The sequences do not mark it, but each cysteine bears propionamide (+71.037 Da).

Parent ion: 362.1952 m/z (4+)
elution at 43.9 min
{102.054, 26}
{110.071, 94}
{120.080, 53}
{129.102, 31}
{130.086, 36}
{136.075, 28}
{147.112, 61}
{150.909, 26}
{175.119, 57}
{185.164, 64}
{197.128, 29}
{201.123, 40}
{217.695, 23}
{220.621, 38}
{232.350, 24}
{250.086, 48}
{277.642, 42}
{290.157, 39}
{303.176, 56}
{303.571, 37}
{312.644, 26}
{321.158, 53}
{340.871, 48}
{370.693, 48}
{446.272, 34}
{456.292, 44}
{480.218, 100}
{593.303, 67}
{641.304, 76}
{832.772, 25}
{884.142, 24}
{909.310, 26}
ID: HGLDGILVSNHGAR
Confidence in the match: 0.99
PTMs: none
Matched intensity: 49%
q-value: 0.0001
Protein: (S)-2-hydroxy-acid oxidase (HAO1, E1BC79)
Residues: 250-263
Taxon: Bos taurus
Stretches of unproven order: H1-G5, G12-A13
Peak assignments: 110.071 = immonium H, 175.119 = y_1, 220.621 = y_4²⁺, 277.642 = y_5²⁺, 290.157 = b_3-H2O, 303.176 = y_3, 312.644 = y_6-NH3²⁺, 321.158 = y_6²⁺, 370.693 = y_7²⁺, 480.218 = b_5, 593.303 = b_6, 641.304 = y_6

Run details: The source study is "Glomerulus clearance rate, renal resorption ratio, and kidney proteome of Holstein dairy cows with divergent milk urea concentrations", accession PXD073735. Biological source: Bos taurus. Sample details: strain: German Holstein; material: kidney cortex and medulla; medium: total mixed ration, 15% crude protein. Proteins were digested with trypsin. Acquisition instrument: Q Exactive HF.